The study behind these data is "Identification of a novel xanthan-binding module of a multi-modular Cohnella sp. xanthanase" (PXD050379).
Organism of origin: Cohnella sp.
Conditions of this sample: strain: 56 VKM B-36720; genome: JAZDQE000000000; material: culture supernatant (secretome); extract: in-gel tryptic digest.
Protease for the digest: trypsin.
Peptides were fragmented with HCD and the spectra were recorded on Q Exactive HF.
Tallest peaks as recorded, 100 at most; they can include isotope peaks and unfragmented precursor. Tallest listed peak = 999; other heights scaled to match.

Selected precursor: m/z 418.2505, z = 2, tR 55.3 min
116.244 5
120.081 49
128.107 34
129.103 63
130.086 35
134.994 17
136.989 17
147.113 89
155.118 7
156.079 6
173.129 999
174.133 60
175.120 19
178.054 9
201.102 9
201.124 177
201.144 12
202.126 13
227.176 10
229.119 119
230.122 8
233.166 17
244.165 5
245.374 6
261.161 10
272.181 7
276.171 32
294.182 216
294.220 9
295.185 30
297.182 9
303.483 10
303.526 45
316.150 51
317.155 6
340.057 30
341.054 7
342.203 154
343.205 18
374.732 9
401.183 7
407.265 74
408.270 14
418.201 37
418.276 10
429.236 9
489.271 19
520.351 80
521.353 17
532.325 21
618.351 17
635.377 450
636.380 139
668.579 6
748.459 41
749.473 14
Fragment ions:
147.113	y1 +K
294.182	y2 +F
407.265	y3 +L
520.351	y4 +L
635.377	y5 +D
748.459	y6 +L
374.732	y6^2
201.124	b2 +SL
316.150	b3 +D
429.236	b4 +L
129.103	y1-H2O
130.086	y1-NH3
276.171	y2-H2O
618.351	y5-NH3
173.129	a2
227.176	internal LL
229.119	internal LD
233.166	internal LF-CO
261.161	internal LF
342.203	internal LDL
489.271	internal DLLF
120.081	Imm-F
174.133	a2 isotope
202.126	b2 isotope
230.122	internal LD isotope
295.185	y2 isotope
317.155	b3 isotope
343.205	internal LDL isotope
408.270	y3 isotope
521.353	y4 isotope
636.380	y5 isotope
Top candidate: SLDLLFK
Estimated probability: 99%
Competing matches: none in contention
Elemental formula: C40H66N8O11; Monoisotopic mass: 834.4851 Da; Precursor mass error: +1.6 ppm; Explained intensity: 89%; Bond coverage: 6 of 6; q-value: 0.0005; Source protein: S-layer homology domain-containing protein (KB449_35480, A0ABT6TTT8); Location: 639-645; Observed mass: 834.486 Da